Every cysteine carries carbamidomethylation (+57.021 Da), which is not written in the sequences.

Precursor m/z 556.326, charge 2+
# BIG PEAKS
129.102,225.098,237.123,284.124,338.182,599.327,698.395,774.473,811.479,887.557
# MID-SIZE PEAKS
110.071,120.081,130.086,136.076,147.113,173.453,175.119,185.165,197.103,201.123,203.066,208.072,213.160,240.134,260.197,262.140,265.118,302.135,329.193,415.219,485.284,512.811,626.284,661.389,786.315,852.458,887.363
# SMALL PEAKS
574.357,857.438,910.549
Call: SHLLSGSGLLK, high
Chemical formula: C49H86N14O15 | Monoisotopic mass: 1110.6397 Da | Matched intensity: 38% | Bond coverage: 7 of 10 | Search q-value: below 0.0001 | Neutral mass: 1110.637 Da | Order taken from the database: G6-L9
Peak assignments:
* 110.07 = Imm-H
* 129.10 = y1-H2O
* 130.09 = y1-NH3
* 147.11 = y1
* 197.10 = a2
* 225.10 = b2
* 260.20 = y2
* 338.18 = b3
* 512.81 = y10²⁺
* 574.36 = y6
* 661.39 = y7
* 774.47 = y8
* 852.46 = b9
* 887.56 = y9

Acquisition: Species listed for the study: Sulfurospirillum multivorans and Sulfurospirillum cavolei NBRC 109482. Recorded for this sample: material: cells; extract: crude extract, short SDS gel cleanup. The proteins underwent trypsin digestion. Precursors were fragmented using HCD; instrument: Orbitrap Fusion.